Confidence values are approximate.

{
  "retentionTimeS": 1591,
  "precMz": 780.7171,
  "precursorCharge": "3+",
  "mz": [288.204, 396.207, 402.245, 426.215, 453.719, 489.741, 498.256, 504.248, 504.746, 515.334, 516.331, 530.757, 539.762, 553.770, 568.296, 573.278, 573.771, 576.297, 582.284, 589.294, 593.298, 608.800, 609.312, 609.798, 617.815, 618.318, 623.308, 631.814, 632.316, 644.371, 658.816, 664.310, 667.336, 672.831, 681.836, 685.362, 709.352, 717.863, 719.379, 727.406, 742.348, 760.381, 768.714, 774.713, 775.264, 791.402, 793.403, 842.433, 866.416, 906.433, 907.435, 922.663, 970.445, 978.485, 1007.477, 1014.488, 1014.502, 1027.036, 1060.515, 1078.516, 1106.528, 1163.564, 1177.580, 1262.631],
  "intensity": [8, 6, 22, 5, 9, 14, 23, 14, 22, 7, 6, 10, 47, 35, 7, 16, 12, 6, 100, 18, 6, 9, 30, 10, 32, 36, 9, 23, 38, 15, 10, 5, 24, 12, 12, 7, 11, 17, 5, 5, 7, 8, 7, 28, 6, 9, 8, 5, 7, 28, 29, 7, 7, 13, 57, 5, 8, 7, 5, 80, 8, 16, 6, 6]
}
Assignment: VMIHQPSGGAQGVATDM[+15.9949]EINLR
Est. probability: 0.99
Next best: nothing close
Chemical formula: C97H162N30O33S2 | Calculated mass: 2339.1362 Da | Error: -2.9 ppm | Explained intensity: 81% | Cleavages seen: 14 of 21 | Protein match: ATP-dependent Clp protease proteolytic subunit (clpP, A0A444VTI9)
Identified fragments: 288.204 [y_2] | 396.207 [y_6++] | 402.245 [y_3] | 453.719 [y_7++] | 489.741 [b_10++] | 504.248 [y_8++] | 515.334 [y_4] | 530.757 [y_9-H2O++] | 539.762 [y_9++] | 553.770 [b_11++] | 573.278 [b_12-H2O++] | 573.771 [b_12-NH3++] | 582.284 [b_12++] | 589.294 [y_10++] | 608.800 [y_11-H2O++] | 609.312 [b_5] | 617.815 [y_11++] | 618.318 [y_11++ iso1] | 623.308 [b_13-NH3++] | 631.814 [b_13++] | 644.371 [y_5] | 658.816 [b_14-NH3++] | 667.336 [b_14++] | 672.831 [y_12-H2O++] | 681.836 [y_12++] | 709.352 [b_15-NH3++] | 717.863 [b_15++] | 727.406 [y_6-CH4SO] | 774.713 [precursor-H2O+++] | 791.402 [y_6] | 793.403 [b_7] | 842.433 [y_7-CH4SO] | 866.416 [y_17++] | 906.433 [y_7] | 907.435 [b_9] | 978.485 [b_10] | 1007.477 [y_8] | 1060.515 [y_9-H2O] | 1078.516 [y_9] | 1106.528 [b_11] | 1163.564 [b_12] | 1177.580 [y_10] | 1262.631 [b_13]

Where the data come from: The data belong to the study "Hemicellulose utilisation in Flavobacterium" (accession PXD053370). Sampled organism(s): Flavobacterium sp. F52. Conditions of this sample: strain: DSM2064 (UW101); material: whole cells; medium: minimal A medium with glucose. Protein digestion was performed with trypsin. The mass spectrometer was Orbitrap Fusion.